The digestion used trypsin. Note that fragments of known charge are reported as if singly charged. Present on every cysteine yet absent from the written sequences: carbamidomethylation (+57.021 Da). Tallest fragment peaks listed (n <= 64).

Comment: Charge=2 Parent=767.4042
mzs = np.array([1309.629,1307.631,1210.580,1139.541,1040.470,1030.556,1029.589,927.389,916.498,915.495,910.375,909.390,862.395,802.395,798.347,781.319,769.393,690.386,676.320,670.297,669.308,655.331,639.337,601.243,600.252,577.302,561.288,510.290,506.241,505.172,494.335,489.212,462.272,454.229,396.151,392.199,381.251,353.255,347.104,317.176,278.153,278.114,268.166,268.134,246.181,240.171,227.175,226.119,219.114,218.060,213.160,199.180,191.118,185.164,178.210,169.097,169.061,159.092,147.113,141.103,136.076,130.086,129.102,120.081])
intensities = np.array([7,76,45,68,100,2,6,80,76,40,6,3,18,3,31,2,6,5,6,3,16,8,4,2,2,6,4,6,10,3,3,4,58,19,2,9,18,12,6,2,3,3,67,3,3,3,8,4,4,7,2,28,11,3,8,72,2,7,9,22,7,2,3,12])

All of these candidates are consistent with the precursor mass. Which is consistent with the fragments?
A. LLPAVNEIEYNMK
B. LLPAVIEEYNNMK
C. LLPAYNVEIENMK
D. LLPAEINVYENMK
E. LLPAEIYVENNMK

LLPAVIEEYNNMK, listed as B.

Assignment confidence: near certain
Ion assignments:
m/z 147.113: y1
m/z 278.153: y2
m/z 392.199: y3
m/z 506.241: y4
m/z 669.308: y5
m/z 798.347: y6
m/z 927.389: y7
m/z 1040.470: y8
m/z 1139.541: y9
m/z 1210.580: y10
m/z 1307.631: y11
m/z 227.175: b2
m/z 494.335: b5
m/z 129.102: y1-H2O
m/z 130.086: y1-NH3
m/z 489.212: y4-NH3
m/z 781.319: y6-NH3
m/z 199.180: a2
m/z 141.103: int(PA-CO)
m/z 169.097: int(PA)
m/z 185.164: int(VI-CO)
m/z 213.160: int(VI)
m/z 268.166: int(PAV)
m/z 278.114: int(YN)
m/z 381.251: int(LPAV)
m/z 510.290: int(PAVIE)
m/z 639.337: int(PAVIEE)
m/z 136.076: immonium Y